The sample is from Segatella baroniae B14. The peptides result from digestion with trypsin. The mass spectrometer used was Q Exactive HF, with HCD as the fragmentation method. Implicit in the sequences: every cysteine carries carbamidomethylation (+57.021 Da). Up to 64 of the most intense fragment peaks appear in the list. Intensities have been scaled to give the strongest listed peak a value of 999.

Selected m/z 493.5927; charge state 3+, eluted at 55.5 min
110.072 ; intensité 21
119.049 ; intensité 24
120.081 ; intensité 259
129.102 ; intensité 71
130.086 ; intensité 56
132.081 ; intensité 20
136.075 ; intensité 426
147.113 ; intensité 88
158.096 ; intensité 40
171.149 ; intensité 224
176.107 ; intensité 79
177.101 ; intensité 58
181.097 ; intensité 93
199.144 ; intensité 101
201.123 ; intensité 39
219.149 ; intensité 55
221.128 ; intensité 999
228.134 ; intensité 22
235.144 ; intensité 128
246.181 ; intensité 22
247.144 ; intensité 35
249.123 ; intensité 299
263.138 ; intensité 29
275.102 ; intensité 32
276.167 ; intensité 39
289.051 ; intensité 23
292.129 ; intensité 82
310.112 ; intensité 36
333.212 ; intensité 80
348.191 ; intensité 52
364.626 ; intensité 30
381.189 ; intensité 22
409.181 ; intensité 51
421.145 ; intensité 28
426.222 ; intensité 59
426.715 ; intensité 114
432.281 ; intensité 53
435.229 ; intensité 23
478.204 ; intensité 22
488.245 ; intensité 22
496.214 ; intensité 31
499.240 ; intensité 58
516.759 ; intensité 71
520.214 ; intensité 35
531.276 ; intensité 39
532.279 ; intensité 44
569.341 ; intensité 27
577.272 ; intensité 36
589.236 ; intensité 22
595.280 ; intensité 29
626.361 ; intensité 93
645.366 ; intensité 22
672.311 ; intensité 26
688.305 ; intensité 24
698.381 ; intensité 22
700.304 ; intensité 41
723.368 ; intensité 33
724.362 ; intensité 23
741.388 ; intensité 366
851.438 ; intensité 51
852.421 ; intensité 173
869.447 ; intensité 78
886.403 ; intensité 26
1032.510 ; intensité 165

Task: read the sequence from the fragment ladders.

At charge 3+, a precursor m/z of 493.5927 gives a neutral mass of 1477.756 Da.

The y series is read from the C-terminus and starts from water plus a proton (19.018):
y1 147.113: +128.095 = K
y2 246.181: +99.068 = V
y3 333.212: +87.031 = S
y4 432.281: +99.069 = V
y5 569.341: +137.060 = H
y6 626.361: +57.020 = G
y7 741.388: +115.027 = a gap consistent with D
y8 869.447: +128.059 = Q
y9 1032.510: +163.063 = Y
From the last y ion up to MH+: 446.25 = a gap, not read here

The b series goes from the N-terminus, and its starting value is a proton (1.007):
b2 249.123: +248.116 = perhaps F + T (order unknown)
b3 348.191: +99.068 = V

Across the two ladders, b 348.191 to the complement of y 1032.510: 99.07 = V

Reading, N- to C-terminus: <gap 248.116>VVYQ<gap 115.027>GHVSVK (unresolved stretches are given as masses).

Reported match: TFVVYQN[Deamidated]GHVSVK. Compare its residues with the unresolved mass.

Gap 248.116 -> TF (248.116)
Gap 115.027 -> N[Deamidated] (115.027)
The peptide's calculated mass is 1477.757 Da.

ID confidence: almost certain
Assignments: 221.13 is a2, 136.08 is immonium Y, 741.39 is y7, 249.12 is b2, 120.08 is immonium F, 171.15 is int VV-CO, 852.42 is y8-NH3, 1032.51 is y9, 235.14 is int VY-CO, 426.72 is y8-NH3++, 199.14 is int VV, 626.36 is y6, 147.11 is y1, 292.13 is int YQ, 333.21 is y3, 869.45 is y8, 516.76 is y9++, 129.10 is y1-H2O, 426.22 is y8-H2O++, 130.09 is y1-NH3, 219.15 is int FV-CO, 432.28 is y4, 348.19 is b3, 851.44 is y8-H2O, 409.18 is int N[Deamidated]GHV, 276.17 is y5-H2O++, 310.11 is int N[Deamidated]GH, 247.14 is int FV, 263.14 is int VY, 569.34 is y5, 435.23 is y8++, 724.36 is y7-NH3, 381.19 is int GHVS, 246.18 is y2, 110.07 is immonium H